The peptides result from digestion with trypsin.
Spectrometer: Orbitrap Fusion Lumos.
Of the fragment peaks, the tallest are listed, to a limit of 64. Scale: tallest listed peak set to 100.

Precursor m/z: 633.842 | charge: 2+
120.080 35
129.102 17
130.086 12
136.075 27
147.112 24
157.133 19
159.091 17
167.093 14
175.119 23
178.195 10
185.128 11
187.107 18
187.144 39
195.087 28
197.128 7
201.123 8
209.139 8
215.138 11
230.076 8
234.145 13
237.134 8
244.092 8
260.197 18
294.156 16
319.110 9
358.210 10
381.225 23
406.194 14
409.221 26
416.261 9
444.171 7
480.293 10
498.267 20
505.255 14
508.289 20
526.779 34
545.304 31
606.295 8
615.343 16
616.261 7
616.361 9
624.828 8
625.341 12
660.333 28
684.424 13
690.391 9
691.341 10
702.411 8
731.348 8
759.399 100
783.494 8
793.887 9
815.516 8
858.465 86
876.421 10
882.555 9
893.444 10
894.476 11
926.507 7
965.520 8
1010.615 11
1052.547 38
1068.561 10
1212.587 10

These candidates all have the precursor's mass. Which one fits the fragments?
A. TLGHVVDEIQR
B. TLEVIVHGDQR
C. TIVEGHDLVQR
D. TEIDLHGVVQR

Answer: A
Per candidate, the matched b and y ions number 12 for A, 4 for B, 4 for C and 1 for D.

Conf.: 99%
Identified fragments: 759.399 y6 | 858.465 y7 | 187.144 a2 | 1052.547 y9 | 526.779 y9++ | 545.304 y4 | 660.333 y5 | 195.087 int. GH | 409.221 b4 | 175.119 y1 | 381.225 a4 | 498.267 y8++ | 508.289 b5 | 294.156 int. GHV | 167.093 int. GH-CO | 215.138 b2 | 480.293 a5 | 416.261 y3 | 209.139 int. HV-CO | 237.134 int. HV | 197.128 b2-H2O